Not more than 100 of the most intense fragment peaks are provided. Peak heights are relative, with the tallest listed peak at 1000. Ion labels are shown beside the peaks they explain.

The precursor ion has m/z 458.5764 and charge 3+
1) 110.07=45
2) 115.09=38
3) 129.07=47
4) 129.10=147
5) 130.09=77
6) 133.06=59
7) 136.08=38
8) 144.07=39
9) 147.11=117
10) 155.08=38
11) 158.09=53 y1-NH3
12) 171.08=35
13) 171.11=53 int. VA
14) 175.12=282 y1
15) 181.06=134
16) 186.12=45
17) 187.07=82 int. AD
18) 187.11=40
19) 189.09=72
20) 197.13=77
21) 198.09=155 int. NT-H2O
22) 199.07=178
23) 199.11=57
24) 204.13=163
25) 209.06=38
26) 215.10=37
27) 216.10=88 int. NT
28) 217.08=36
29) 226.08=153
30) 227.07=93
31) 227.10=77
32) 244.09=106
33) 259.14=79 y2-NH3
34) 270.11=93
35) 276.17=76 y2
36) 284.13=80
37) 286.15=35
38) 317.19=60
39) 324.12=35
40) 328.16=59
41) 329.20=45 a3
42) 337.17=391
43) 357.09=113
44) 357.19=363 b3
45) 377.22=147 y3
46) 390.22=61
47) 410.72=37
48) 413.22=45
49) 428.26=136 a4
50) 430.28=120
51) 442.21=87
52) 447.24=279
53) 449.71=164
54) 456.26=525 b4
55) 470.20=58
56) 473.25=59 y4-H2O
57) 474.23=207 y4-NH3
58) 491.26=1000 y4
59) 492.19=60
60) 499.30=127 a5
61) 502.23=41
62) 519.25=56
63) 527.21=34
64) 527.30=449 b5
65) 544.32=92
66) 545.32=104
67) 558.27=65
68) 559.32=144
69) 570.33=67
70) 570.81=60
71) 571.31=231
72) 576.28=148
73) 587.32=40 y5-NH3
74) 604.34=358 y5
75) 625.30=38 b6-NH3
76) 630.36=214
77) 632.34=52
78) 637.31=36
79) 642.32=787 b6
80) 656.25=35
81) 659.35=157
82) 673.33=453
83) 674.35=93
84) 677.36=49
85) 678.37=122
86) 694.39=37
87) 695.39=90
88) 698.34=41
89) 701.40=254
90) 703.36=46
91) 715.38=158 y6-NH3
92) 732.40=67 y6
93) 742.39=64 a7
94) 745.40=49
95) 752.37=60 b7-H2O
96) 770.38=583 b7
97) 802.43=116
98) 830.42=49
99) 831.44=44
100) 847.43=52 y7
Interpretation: RAEVADQINTTR
Certainty: 99%
Formula: C55H96N20O21
Monoisotopic mass: 1372.7059 Da
Explained intensity: 48%
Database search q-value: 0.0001
Protein match: Glycerol-3-phosphate dehydrogenase [NAD(P)+] 2 (gpsA2, P9WN77)
Protein positions: 37-48
Precursor neutral mass: 1372.707 Da
Probable second peptide in the scan: QDPEGWGK/2 at m/z 458.71, with y1 147.11, y2 204.13, b2 244.09, y3 390.22, y4 447.24, b5 527.21, y5 576.28, y6 673.33

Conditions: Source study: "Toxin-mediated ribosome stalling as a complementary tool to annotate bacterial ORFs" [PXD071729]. The sample originates from Mycobacterium tuberculosis H37Rv. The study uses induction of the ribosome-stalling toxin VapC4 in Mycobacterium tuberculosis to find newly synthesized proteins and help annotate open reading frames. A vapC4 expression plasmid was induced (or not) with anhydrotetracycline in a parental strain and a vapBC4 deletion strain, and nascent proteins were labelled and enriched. Proteins were subjected to digestion with trypsin. The experiment used Orbitrap Eclipse as its mass spectrometer.